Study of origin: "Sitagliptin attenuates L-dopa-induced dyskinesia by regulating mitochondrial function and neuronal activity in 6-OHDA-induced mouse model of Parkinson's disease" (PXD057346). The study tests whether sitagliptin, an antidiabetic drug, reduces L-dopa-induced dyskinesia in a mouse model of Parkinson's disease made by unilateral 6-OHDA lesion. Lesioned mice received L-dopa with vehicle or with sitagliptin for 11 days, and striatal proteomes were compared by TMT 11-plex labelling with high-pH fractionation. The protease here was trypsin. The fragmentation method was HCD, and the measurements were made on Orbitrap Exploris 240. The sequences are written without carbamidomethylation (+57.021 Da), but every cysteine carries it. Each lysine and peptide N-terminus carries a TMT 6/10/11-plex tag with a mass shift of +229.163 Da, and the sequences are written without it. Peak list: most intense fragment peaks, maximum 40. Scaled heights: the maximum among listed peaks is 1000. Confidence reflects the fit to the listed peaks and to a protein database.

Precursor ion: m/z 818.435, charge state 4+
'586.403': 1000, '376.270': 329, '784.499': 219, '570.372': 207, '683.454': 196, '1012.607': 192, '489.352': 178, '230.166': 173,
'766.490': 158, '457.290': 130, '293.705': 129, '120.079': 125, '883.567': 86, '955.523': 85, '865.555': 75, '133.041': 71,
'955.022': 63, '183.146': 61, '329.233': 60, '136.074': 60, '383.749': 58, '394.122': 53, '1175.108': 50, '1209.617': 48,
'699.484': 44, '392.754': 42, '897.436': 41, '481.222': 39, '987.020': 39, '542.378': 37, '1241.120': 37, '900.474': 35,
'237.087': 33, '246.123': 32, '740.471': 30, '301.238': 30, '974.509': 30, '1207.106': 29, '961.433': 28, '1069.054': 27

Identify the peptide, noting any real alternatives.
- VQLLTVEPM(+15.99)DKEDYFECIPLK [99%]

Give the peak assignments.
586.403 (y(3)) | 376.270 (y(1)) | 784.499 (b(5)) | 570.372 (b(3)) | 683.454 (b(4)) | 1012.607 (b(7)) | 489.352 (y(2)) | 230.166 (tag ion) | 766.490 (b(5)-H2O) | 457.290 (b(2)) | 293.705 (y(3)^2) | 120.079 (imm. F) | 883.567 (b(6)) | 865.555 (b(6)-H2O) | 133.041 (imm. C(cam)) | 329.233 (b(1)) | 136.074 (imm. Y) | 699.484 (y(4)) | 987.020 (b(13)^2) | 542.378 (a(3)) | 301.238 (a(1)) | 961.433 (internal-PM(+15.99)DKED)

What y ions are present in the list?
y1, y2, y3 and y4.